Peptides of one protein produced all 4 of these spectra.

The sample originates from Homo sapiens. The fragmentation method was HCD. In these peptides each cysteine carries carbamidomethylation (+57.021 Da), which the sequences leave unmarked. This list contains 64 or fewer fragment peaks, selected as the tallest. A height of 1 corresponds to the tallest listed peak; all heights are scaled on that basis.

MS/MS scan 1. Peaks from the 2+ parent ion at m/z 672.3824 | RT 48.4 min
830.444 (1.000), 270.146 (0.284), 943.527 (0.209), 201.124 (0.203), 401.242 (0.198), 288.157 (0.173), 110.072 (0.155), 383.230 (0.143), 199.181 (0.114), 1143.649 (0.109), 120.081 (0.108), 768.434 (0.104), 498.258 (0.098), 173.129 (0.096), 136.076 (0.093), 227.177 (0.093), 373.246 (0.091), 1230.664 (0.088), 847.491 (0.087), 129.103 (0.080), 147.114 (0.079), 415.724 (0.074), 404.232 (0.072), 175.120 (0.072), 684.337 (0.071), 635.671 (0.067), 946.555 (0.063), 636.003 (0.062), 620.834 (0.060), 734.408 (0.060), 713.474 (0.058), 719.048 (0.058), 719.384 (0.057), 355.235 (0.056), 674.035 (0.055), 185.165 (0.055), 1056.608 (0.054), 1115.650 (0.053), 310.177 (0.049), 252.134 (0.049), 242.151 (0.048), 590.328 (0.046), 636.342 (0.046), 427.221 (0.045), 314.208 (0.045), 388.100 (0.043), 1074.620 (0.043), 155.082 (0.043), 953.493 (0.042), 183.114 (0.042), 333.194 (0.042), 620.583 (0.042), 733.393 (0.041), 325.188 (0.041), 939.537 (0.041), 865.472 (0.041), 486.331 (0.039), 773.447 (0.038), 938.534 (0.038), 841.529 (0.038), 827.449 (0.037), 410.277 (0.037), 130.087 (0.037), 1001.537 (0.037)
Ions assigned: 147.114 is y1 +K; 333.194 is y2 +W; 404.232 is y3 +A; 733.393 is y6 +SLE; 830.444 is y7 +P; 415.724 is y7^2; 943.527 is y8 +L; 1056.608 is y9 +L; 1143.649 is y10 +S; 201.124 is b2 +IS; 288.157 is b3 +S; 401.242 is b4 +L; 129.103 is y1-H2O; 130.087 is y1-NH3; 183.114 is b2-H2O; 270.146 is b3-H2O; 383.230 is b4-H2O; 173.129 is a2; 373.246 is a4; 199.181 is int LL-CO; 227.177 is int LL; 314.208 is int SLL; 427.221 is int PSLE; 498.258 is int PSLEA; 684.337 is int PSLEAW
Assignment: ISSLLPSLEAWK - 99%

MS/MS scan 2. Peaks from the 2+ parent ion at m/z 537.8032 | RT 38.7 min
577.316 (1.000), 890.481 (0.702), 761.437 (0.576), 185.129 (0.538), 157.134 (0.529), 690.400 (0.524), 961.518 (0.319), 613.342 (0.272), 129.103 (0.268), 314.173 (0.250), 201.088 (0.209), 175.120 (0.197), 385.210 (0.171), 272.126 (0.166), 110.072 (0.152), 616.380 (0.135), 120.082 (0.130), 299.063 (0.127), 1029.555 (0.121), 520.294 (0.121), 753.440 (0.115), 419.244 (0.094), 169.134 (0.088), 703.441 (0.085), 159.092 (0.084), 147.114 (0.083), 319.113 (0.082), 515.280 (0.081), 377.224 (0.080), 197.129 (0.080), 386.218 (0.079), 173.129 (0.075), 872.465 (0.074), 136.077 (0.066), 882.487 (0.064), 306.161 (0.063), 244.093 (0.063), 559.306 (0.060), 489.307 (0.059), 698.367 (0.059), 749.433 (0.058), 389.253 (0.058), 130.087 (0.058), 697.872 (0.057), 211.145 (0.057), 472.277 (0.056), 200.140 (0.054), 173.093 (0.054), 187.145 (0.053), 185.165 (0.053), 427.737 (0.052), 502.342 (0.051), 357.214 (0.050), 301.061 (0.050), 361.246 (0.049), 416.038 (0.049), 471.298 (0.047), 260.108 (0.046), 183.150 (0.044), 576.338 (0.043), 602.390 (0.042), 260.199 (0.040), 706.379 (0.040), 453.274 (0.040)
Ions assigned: 175.120 is y1 +R; 306.161 is y2 +M; 419.244 is y3 +L; 520.294 is y4 +T; 577.316 is y5 +G; 690.400 is y6 +L; 761.437 is y7 +A; 890.481 is y8 +E; 961.518 is y9 +A; 185.129 is b2 +LA; 314.173 is b3 +E; 385.210 is b4 +A; 559.306 is y5-H2O; 872.465 is y8-H2O; 882.487 is b9-H2O; 157.134 is a2; 357.214 is a4; 173.093 is int AE-CO; 201.088 is int AE; 272.126 is int AEA
Assignment: LAEALGTLMR - 99%

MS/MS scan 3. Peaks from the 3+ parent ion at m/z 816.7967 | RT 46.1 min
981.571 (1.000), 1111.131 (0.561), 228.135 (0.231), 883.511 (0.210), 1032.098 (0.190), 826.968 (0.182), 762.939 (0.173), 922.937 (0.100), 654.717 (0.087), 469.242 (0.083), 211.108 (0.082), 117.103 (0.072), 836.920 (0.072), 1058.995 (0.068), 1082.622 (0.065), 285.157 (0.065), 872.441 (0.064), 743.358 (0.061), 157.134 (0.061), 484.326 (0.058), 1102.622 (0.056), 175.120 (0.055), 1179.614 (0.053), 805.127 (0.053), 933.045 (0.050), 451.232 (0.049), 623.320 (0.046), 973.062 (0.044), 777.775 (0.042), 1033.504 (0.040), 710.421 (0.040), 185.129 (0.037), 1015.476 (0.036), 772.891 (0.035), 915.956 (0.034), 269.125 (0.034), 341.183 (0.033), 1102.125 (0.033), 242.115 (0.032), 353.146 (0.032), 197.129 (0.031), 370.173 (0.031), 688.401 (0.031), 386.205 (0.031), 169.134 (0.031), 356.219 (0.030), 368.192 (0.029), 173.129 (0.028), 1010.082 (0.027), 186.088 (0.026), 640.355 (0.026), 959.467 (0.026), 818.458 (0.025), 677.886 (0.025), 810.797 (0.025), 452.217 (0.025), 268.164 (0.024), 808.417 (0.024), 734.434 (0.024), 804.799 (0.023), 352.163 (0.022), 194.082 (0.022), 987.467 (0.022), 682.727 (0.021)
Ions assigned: 175.120 is y1 +R; 484.326 is y4 +VPL; 710.421 is y6 +PE; 677.886 is y12^2; 734.434 is y13^2 +L; 762.939 is y14^2 +G; 826.968 is y15^2 +Q; 883.511 is y16^2 +L; 933.045 is y17^2 +V; 981.571 is y18^2 +P; 1032.098 is y19^2 +T; 1082.622 is y20^2 +T; 1111.131 is y21^2 +G; 228.135 is b2 +VQ; 285.157 is b3 +G; 386.205 is b4 +T; 818.458 is y15-NH3^2; 973.062 is y18-NH3^2; 1102.125 is y21-H2O^2; 1102.622 is y21-NH3^2; 211.108 is b2-NH3; 368.192 is b4-H2O; 469.242 is b5-H2O; 810.797 is parent-H2O^3; 169.134 is int PV-CO; 186.088 is int QG; 197.129 is int PV
Assignment: VQGTTPVLQGLNGAVFRPEVPLR - 99%

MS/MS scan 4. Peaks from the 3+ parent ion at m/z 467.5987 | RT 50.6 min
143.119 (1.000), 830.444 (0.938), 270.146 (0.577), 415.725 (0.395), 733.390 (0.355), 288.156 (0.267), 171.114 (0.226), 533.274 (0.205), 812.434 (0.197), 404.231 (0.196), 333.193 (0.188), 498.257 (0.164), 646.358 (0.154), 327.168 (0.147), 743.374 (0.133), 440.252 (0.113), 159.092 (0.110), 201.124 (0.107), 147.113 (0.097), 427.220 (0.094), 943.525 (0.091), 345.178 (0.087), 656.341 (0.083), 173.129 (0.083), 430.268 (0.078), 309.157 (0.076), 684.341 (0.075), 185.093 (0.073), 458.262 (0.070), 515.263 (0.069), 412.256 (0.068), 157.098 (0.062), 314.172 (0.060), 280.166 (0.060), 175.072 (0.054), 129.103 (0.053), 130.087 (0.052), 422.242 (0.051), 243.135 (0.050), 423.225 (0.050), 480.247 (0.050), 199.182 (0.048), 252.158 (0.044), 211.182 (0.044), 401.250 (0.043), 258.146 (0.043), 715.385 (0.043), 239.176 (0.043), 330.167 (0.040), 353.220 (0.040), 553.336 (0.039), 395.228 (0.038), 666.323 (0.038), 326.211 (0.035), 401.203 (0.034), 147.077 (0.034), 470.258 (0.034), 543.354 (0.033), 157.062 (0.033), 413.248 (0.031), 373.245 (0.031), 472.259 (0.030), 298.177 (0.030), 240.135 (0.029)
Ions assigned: 147.113 is y1 +K; 333.193 is y2 +W; 404.231 is y3 +A; 533.274 is y4 +E; 646.358 is y5 +L; 733.390 is y6 +S; 830.444 is y7 +P; 415.725 is y7^2; 943.525 is y8 +L; 171.114 is b2 +GI; 258.146 is b3 +S; 345.178 is b4 +S; 458.262 is b5 +L; 129.103 is y1-H2O; 130.087 is y1-NH3; 515.263 is y4-H2O; 715.385 is y6-H2O; 812.434 is y7-H2O; 240.135 is b3-H2O; 327.168 is b4-H2O; 440.252 is b5-H2O; 553.336 is b6-H2O; 143.119 is a2; 430.268 is a5; 147.077 is int SS-CO; 157.062 is int SS-H2O; 157.098 is int PS-CO; 173.129 is int IS-CO; 175.072 is int SS; 185.093 is int PS; 201.124 is int IS; 243.135 is int LE; 270.146 is int ISS-H2O; 280.166 is int LPS-H2O; 288.156 is int ISS; 298.177 is int LPS; 314.172 is int LEA; 330.167 is int SLE; 401.203 is int SLEA; 427.220 is int PSLE; 498.257 is int PSLEA; 684.341 is int PSLEAW; 159.092 is imm(W)
Assignment: GISSLLPSLEAWK - 99%

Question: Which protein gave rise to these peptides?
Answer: D-3-phosphoglycerate dehydrogenase (PHGDH, O43175).

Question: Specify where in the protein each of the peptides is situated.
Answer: LAEALGTLMR (335-344), VQGTTPVLQGLNGAVFRPEVPLR (438-460), GISSLLPSLEAWK (510-522), ISSLLPSLEAWK (511-522).

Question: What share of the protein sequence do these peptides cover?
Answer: Sequence coverage: 46/533 residues, 9%.